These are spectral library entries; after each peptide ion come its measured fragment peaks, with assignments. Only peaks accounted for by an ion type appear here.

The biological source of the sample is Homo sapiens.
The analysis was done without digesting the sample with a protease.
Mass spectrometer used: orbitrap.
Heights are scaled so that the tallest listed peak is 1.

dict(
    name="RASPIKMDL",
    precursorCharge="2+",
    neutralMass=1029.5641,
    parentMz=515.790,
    ms2={
    84.081: (0.22, "imm. K-17"),
    86.097: (0.36, "imm. L/I"),
    104.053: (0.27, "imm. M"),
    112.087: (0.03, "imm. R-17"),
    132.101: (0.07, "y(1)"),
    185.092: (0.02, "int SP"),
    219.079: (0.06, "int MD-28"),
    229.118: (0.02, "y(2)-18"),
    247.074: (0.21, "int MD"),
    247.129: (0.21, "y(2)"),
    315.177: (0.08, "b(3)"),
    375.169: (0.03, "int KMD"),
    378.170: (0.05, "y(3)"),
    497.318: (0.40, "a(5)"),
    506.263: (0.09, "y(4)"),
    507.279: (0.03, "precursor-17^2"),
    525.315: (0.85, "b(5)"),
    636.382: (0.08, "b(6)-17"),
    653.407: (0.71, "b(6)"),
    766.437: (0.51, "b(7)-18"),
    784.454: (0.50, "b(7)"),
    899.475: (0.61, "b(8)"),
    1030.573: (1.00, "precursor")
}
)
P(correct): 99%